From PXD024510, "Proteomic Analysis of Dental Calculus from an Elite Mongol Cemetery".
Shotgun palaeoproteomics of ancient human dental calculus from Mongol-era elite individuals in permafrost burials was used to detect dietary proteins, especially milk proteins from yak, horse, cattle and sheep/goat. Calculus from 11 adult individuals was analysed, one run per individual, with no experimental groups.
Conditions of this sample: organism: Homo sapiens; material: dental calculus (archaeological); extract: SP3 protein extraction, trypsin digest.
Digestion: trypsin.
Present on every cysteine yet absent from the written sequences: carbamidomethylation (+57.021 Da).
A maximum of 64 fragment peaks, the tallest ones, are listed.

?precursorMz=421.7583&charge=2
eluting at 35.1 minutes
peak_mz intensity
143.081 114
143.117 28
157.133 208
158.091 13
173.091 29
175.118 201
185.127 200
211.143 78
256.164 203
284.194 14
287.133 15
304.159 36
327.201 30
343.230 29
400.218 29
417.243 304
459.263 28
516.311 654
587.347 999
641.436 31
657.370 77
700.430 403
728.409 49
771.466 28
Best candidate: AALAVLER
Confidence in the match: 99%
Chemical formula: C37H67N11O11 | Calculated monoisotopic mass: 841.5022 Da | Mass error: -0.1 ppm | Explained intensity: 91% | Observed mass: 841.502 Da | Order taken from the database: none
Matched peaks:
ion	m/z
y1	175.12
y2	304.16
y3	417.24
y4	516.31
y5	587.35
y6	700.43
y7	771.47
b2	143.08
b3	256.16
b4	327.20
y1-NH3	158.09
y2-NH3	287.13
y3-NH3	400.22
int(AL-CO)	157.13
int(AL)	185.13
int(LAV)	284.19